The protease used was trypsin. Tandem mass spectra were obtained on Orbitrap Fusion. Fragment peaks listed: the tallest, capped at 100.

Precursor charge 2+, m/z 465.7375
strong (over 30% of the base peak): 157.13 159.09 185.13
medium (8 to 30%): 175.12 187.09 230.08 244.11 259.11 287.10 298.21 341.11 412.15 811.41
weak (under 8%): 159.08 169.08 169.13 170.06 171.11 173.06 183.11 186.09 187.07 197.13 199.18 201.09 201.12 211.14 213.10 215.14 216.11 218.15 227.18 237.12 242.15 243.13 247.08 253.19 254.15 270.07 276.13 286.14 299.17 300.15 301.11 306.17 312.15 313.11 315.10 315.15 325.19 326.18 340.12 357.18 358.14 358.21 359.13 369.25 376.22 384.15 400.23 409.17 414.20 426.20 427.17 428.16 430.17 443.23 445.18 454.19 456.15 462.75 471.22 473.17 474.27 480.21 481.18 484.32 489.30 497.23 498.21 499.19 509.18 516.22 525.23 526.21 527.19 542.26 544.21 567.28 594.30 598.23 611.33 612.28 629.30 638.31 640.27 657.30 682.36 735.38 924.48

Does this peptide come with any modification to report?
No modifications to list.

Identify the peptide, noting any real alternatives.
ALIANDGWA
Est. probability: 85%
Lower-ranked matches: none in contention

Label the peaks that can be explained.
* 276.13 = y2 +WA
* 185.13 = b2 +AL
* 298.21 = b3 +I
* 369.25 = b4 +A
* 315.15 = y3-H2O
* 430.17 = y4-H2O
* 544.21 = y5-H2O
* 638.31 = b7-NH3
* 157.13 = a2
* 287.10 = int(NDG)
* 299.17 = int(IAN)
* 301.11 = int(AND)
* 358.14 = int(ANDG)
* 359.13 = int(DGW)
* 414.20 = int(IAND)
* 473.17 = int(NDGW)
* 159.09 = imm W
Probable second peptide in the scan: GLDALIEAHGLER [z=3] - b2 171.11, y1 175.12, b3 286.14, b4 357.18, y4 474.27, y5 611.33, y6 682.36, y7 811.41, y8 924.48